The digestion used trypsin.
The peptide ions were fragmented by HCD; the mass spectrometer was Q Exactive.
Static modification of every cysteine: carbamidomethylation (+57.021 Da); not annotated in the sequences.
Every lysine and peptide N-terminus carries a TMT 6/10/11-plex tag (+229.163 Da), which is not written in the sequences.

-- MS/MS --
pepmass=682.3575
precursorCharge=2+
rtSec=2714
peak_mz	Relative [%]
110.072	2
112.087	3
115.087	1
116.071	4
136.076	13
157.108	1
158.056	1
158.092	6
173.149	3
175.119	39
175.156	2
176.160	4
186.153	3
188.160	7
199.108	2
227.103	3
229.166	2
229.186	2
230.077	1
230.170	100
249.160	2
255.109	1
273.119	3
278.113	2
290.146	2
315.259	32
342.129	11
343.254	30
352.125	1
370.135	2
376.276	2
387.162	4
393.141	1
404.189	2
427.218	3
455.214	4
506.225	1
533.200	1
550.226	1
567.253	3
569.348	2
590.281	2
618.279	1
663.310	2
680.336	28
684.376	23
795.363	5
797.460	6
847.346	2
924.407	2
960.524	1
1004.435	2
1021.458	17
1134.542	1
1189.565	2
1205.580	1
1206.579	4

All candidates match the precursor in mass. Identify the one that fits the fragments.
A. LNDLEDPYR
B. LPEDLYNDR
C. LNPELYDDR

The answer is B.

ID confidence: 0.99
Annotated peaks:
112.09: Imm-R-NH3
136.08: Imm-Y
157.11: y1-H2O
158.09: y1-NH3
175.12: y1
199.11: int. PE-CO
227.10: int. PE
230.08: int. ND
230.17: cleaved tag
273.12: y2-NH3
278.11: int. YN
290.15: y2
315.26: a1
342.13: int. PED
343.25: b1
387.16: y3-NH3
393.14: int. YND
404.19: y3
455.21: int. PEDL
506.23: int. DLYN
550.23: y4-NH3
567.25: y4
569.35: b3
618.28: int. PEDLY
663.31: y5-NH3
680.34: y5
684.38: b4
795.36: y6
797.46: b5
924.41: y7
960.52: b6
1004.44: y8-NH3
1021.46: y8